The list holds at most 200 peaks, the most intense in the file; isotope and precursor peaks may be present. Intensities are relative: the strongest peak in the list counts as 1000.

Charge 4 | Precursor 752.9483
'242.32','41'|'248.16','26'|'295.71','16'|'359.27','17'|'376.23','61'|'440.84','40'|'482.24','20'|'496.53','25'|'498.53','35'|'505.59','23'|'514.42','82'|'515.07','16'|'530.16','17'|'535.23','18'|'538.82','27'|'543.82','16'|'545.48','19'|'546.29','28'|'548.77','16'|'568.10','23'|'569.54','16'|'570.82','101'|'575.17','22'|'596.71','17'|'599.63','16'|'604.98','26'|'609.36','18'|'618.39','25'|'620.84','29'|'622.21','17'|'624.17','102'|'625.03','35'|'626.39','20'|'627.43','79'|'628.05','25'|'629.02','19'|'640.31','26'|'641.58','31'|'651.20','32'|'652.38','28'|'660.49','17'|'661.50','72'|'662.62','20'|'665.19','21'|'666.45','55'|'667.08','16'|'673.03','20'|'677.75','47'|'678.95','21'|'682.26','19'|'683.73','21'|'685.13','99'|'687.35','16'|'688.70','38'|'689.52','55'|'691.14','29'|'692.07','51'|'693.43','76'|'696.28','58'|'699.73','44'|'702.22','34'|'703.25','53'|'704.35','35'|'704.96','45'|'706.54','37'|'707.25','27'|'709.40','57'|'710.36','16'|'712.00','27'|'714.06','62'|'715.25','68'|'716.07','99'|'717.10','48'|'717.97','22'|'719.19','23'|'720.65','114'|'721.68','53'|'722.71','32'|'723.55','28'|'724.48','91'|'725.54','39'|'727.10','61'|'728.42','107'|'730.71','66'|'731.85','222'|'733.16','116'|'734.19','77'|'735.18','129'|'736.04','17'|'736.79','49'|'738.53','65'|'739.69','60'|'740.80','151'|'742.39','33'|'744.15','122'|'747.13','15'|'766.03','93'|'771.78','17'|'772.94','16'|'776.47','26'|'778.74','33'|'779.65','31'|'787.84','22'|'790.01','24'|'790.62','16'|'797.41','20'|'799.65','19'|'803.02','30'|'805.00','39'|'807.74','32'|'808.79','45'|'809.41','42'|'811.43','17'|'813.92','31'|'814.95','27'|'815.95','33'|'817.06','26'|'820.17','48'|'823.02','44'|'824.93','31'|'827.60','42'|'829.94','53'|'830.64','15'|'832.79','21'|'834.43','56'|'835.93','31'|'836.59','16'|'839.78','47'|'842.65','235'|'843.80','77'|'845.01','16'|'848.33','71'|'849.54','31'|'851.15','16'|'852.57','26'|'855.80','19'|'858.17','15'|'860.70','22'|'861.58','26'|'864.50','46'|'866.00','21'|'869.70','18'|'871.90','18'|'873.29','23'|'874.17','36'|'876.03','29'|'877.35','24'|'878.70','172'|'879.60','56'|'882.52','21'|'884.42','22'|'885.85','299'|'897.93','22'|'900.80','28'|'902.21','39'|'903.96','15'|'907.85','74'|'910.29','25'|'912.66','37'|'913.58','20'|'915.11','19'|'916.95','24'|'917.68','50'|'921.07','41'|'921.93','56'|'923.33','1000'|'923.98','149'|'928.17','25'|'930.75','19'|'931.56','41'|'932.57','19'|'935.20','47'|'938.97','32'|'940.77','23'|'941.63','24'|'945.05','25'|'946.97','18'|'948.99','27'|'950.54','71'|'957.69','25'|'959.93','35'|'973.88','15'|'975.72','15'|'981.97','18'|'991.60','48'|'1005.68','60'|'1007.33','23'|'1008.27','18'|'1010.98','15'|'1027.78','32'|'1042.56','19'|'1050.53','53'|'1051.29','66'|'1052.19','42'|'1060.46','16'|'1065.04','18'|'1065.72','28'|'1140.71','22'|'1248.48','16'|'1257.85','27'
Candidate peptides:
- LQLETEIEALK[+229.1629]EELLFM[+15.9949]K[+229.1629]K[+229.1629] [99%]
Precursor error: +5.1 ppm | Bond coverage: 7 of 18 | Order taken from the database: L1-Q2, T5-E6, A9-K18
Assigned peaks: 376.23 y(1), 514.42 b(9)²⁺ or y(4)²⁺, 570.82 b(10)²⁺ or y(5)²⁺, 685.13 y(11)³⁺, 728.42 y(12)³⁺, 740.80 b(11)-H2O²⁺ or b(11)-NH3²⁺, 766.03 y(13)³⁺, 842.65 y(15)³⁺, 878.70 b(13)²⁺ or b(18)³⁺, 885.85 y(16)³⁺, 923.33 y(17)³⁺

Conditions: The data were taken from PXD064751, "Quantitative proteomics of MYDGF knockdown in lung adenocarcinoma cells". The sample comes from Homo sapiens. Digestion: trypsin. The instrument was Orbitrap Fusion Lumos, and the fragmentation method was CID. Expect fragment mass errors of up to 0.5 m/z.